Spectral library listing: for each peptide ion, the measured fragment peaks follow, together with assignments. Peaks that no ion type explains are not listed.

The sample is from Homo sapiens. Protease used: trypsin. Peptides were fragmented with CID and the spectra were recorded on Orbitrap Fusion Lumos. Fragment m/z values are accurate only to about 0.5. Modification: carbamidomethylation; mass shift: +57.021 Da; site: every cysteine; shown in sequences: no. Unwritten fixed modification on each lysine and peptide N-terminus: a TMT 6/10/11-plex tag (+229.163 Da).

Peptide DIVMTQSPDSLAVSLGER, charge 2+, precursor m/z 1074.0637
pk 345.19 23 (b1), pk 430.25 10 (a2), pk 458.26 28 (b2),
pk 529.27 5 (a3), pk 557.28 46 (b3), pk 558.19 3 (b3 iso1),
pk 561.28 10 (y5), pk 660.40 10 (y6), pk 688.37 27 (b4),
pk 689.34 3 (b4 iso1), pk 731.50 15 (y7), pk 771.33 9 (b5-H2O),
pk 789.39 18 (b5), pk 844.45 3 (y8), pk 889.44 4 (a6),
pk 899.62 11 (b6-H2O), pk 917.66 28 (b6), pk 931.70 100 (y9),
pk 986.59 8 (b7-H2O), pk 1004.59 38 (b7), pk 1046.58 5 (y10),
pk 1065.19 12 (prec-H2O++), pk 1143.77 51 (y11), pk 1198.65 4 (b9-H2O),
pk 1212.55 3 (y12-H2O), pk 1216.59 45 (b9), pk 1217.67 18 (b9 iso1),
pk 1230.77 54 (y12), pk 1303.66 4 (b10), pk 1340.74 4 (y13-H2O),
pk 1341.68 10 (y13-NH3), pk 1358.71 17 (y13), pk 1359.71 6 (y13 iso1),
pk 1398.76 3 (b11-H2O), pk 1416.70 7 (b11), pk 1459.73 43 (y14),
pk 1460.72 12 (y14 iso1), pk 1487.73 7 (b12), pk 1572.71 4 (y15-H2O),
pk 1586.79 14 (b13), pk 1590.79 50 (y15), pk 1591.79 14 (y15 iso1),
pk 1689.76 23 (y16), pk 1690.69 5 (y16 iso1), pk 1802.88 12 (y17),
pk 1803.85 4 (y17 iso1), pk 1972.95 6 (b17), pk 1973.91 3 (b17 iso1)
Match probability: 99%

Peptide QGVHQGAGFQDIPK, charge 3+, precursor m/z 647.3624
pk 454.35 21 (b7++), pk 473.35 100 (y2), pk 474.36 16 (y2 iso1),
pk 514.28 7 (b3), pk 556.46 19 (b9++), pk 586.54 20 (y3),
pk 620.58 83 (b10++), pk 677.93 89 (b11++), pk 701.61 21 (y4),
pk 734.54 97 (b12++), pk 829.56 15 (y5)
Match probability: 99%

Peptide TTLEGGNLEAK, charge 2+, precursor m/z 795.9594
pk 303.20 6 (a1), pk 331.29 17 (b1), pk 376.34 29 (y1),
pk 377.34 3 (y1 iso1), pk 404.35 5 (a2), pk 414.31 5 (b2-H2O),
pk 432.28 22 (b2), pk 433.32 2 (b2 iso1), pk 447.31 56 (y2),
pk 448.15 5 (y2 iso1), pk 517.36 12 (a3), pk 527.36 6 (b3-H2O),
pk 545.35 28 (b3), pk 546.39 3 (b3 iso1), pk 558.29 4 (y3-H2O),
pk 576.33 25 (y3), pk 656.37 3 (b4-H2O), pk 674.44 76 (b4),
pk 675.48 7 (b4 iso1), pk 689.44 25 (y4), pk 731.37 18 (b5),
pk 732.41 2 (b5 iso1), pk 787.15 100 (prec-H2O++), pk 788.45 9 (b6),
pk 803.50 6 (y5), pk 860.45 19 (y6), pk 900.48 4 (y7-NH3),
pk 917.54 96 (y7), pk 987.62 6 (a8), pk 1046.80 55 (y8),
pk 1116.66 5 (a9), pk 1126.52 2 (b9-H2O), pk 1127.67 4 (b9-NH3),
pk 1215.65 24 (b10), pk 1216.76 7 (b10 iso1), pk 1242.72 4 (y10-H2O),
pk 1260.71 29 (y10), pk 1261.63 10 (y10 iso1)
Match probability: 99%